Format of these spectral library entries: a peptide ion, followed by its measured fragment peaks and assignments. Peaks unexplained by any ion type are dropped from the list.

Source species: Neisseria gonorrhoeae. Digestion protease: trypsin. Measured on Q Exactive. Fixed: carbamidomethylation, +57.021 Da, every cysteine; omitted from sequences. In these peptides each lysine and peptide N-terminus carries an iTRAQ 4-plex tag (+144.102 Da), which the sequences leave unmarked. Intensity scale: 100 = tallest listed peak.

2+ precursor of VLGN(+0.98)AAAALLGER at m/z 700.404
peak 145.1085 / 28.5 [intact tag],
peak 158.0925 / 2.3 [y1-17],
peak 175.1190 / 12.0 [y1],
peak 214.1186 / 3.8 [int(AAA)],
peak 216.1829 / 14.8 [a1],
peak 244.1778 / 19.3 [b1],
peak 256.1660 / 2.0 [int(AAL)],
peak 285.1562 / 3.3 [int(AAAA)],
peak 327.2028 / 2.7 [int(AAAL)],
peak 344.1565 / 4.2 [y3-17],
peak 357.2645 / 3.4 [b2],
peak 361.1835 / 3.4 [y3],
peak 414.2836 / 4.8 [b3],
peak 474.2674 / 3.4 [y4],
peak 529.3106 / 23.0 [b4],
peak 587.3510 / 3.2 [y5],
peak 600.3469 / 7.1 [b5],
peak 658.3889 / 4.3 [y6],
peak 671.3844 / 5.0 [b6],
peak 729.4264 / 7.9 [y7],
peak 742.4220 / 4.7 [b7],
peak 800.4605 / 12.7 [y8],
peak 813.4646 / 6.8 [b8],
peak 871.4992 / 100.0 [y9],
peak 926.5458 / 3.4 [b9],
peak 968.5189 / 2.3 [y10-18],
peak 969.5078 / 6.8 [y10-17],
peak 986.5269 / 26.0 [y10],
peak 1043.5483 / 49.3 [y11],
peak 1156.6317 / 62.8 [y12],
peak 1399.8022 / 41.7 [p]
Match confidence: very high